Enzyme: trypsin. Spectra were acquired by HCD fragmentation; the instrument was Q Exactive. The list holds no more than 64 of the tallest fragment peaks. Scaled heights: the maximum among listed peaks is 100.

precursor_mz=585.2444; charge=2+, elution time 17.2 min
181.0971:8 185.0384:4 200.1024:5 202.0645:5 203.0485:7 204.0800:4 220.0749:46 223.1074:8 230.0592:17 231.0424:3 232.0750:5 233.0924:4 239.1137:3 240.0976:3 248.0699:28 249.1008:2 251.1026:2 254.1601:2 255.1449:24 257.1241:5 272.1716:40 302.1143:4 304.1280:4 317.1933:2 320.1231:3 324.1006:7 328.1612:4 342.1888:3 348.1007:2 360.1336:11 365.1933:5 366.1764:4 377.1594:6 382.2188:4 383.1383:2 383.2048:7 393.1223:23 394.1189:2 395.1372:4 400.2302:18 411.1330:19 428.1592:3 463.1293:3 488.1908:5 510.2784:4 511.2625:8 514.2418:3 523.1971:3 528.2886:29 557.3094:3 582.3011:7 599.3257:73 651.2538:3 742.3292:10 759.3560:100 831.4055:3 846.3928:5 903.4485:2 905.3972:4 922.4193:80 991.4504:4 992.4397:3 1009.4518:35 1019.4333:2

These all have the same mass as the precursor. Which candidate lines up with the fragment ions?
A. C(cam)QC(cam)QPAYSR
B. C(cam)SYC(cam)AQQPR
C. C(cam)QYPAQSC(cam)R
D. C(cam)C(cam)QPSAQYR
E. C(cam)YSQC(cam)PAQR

Answer: B

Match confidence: 99%
Fragment matches:
int AQ 200.1024
int C(cam)A-CO 204.0800
a2 220.0749
int SY-CO 223.1074
b2-H2O 230.0592
int C(cam)A 232.0750
int SY-H2O 233.0924
b2 248.0699
int SY 251.1026
y2-H2O 254.1601
y2-NH3 255.1449
int QQ 257.1241
y2 272.1716
int YC(cam) 324.1006
int AQQ 328.1612
int C(cam)AQ 360.1336
y3-H2O 382.2188
a3 383.1383
y3-NH3 383.2048
b3-H2O 393.1223
int YC(cam)A 395.1372
y3 400.2302
b3 411.1330
int C(cam)AQQ 488.1908
y4-H2O 510.2784
y4-NH3 511.2625
int YC(cam)AQ 523.1971
y4 528.2886
y5-NH3 582.3011
y5 599.3257
y6-NH3 742.3292
y6 759.3560
y7-NH3 905.3972
y7 922.4193
y8-H2O 991.4504
y8 1009.4518